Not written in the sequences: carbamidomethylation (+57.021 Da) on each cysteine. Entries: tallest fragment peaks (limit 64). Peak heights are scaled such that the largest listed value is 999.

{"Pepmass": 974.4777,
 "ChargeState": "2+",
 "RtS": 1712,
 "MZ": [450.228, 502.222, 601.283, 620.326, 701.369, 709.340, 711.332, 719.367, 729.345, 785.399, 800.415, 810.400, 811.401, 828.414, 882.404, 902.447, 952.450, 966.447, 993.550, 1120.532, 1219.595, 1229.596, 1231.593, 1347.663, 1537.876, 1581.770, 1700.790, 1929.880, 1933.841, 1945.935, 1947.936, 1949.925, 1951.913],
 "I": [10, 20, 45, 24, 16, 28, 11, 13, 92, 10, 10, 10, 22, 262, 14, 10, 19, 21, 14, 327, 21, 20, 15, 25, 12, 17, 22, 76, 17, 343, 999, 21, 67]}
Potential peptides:
1) ALSDDVQVPAGWSSTASEK [90%]
Mods: none
Theoretical neutral mass: 1946.9222 Da
Precursor mass error: +9.6 ppm
Matched intensity: 72%
Backbone bonds with an ion: 7 of 18
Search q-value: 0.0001
Explained peaks:
m/z 709.340: y7
m/z 952.450: y9
m/z 1120.532: y11
m/z 1219.595: y12
m/z 1347.663: y13
m/z 882.404: y17^2
m/z 502.222: b5
m/z 601.283: b6
m/z 729.345: b7
m/z 828.414: b8
m/z 711.332: b7-18
m/z 810.400: b8-18
m/z 811.401: b8-17
m/z 800.415: a8
m/z 1947.936: precursor

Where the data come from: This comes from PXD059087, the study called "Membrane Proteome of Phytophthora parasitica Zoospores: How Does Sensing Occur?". Sample organism: Phytophthora nicotianae. Sample details: material: zoospore flagella membrane fraction; time: zoospore stage; medium: V8 liquid medium, then 2% water agar for 7 days, zoospores released in water; extract: membrane-enriched (Mem-PER), SDS-PAGE gel band in-gel tryptic digest. The sample was digested using trypsin. Spectra were acquired on timsTOF Pro.